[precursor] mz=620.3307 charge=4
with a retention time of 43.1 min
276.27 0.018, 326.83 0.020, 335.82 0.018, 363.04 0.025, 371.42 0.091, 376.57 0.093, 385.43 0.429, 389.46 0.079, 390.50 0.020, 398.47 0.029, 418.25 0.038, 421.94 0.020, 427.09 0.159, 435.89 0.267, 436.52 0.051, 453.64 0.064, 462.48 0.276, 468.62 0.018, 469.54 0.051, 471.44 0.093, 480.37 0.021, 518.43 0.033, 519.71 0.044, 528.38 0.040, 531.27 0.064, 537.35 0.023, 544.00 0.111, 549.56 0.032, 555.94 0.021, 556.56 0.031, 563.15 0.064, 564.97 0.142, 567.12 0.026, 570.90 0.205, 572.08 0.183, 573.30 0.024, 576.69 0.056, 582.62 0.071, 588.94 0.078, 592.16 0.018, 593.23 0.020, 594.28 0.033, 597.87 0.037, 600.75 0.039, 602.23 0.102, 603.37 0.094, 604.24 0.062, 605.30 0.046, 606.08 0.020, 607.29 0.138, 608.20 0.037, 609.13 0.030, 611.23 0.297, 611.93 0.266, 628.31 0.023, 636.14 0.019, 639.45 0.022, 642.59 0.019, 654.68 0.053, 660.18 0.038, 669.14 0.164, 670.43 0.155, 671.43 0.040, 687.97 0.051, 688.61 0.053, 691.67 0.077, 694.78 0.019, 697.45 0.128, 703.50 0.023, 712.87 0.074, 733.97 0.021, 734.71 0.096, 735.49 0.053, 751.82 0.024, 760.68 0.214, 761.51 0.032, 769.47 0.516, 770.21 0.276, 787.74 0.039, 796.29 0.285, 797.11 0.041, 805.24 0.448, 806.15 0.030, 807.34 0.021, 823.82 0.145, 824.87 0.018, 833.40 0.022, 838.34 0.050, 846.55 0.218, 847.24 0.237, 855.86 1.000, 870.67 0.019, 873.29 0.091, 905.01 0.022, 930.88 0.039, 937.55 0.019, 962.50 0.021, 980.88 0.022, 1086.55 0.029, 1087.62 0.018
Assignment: RLQGTNVTANSLHPGVVDTELTR (99%)
Elemental formula: C104H176N34O36
Mass error: -2.0 ppm
Backbone bonds with an ion: 9 of 22
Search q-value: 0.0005
Residues the ladder does not order: R1-N6, N10-S11, L12-H13, P14-V16, D18-T19, E20-R23
Fragment matches:
m/z 385.43: b7²⁺
m/z 435.89: b8²⁺
m/z 471.44: b9²⁺
m/z 518.43: y4
m/z 570.90: y16³⁺
m/z 669.14: y12²⁺
m/z 670.43: b6
m/z 671.43: b6 isotope
m/z 760.68: y14-H2O²⁺
m/z 769.47: b7 or y14²⁺
m/z 805.24: y15²⁺
m/z 823.82: b16²⁺
m/z 833.40: y7
m/z 846.55: y16-H2O²⁺
m/z 855.86: y16²⁺
m/z 873.29: b17²⁺
m/z 905.01: y17²⁺
m/z 1086.55: y10
m/z 1087.62: y10 isotope

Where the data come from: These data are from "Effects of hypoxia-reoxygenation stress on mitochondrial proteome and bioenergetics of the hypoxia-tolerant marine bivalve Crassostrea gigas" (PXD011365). This one is from Magallana gigas. The sample: material: gill mitochondria. The digestion used trypsin. Frag. method: CID. Fragment tolerance: 0.5 m/z.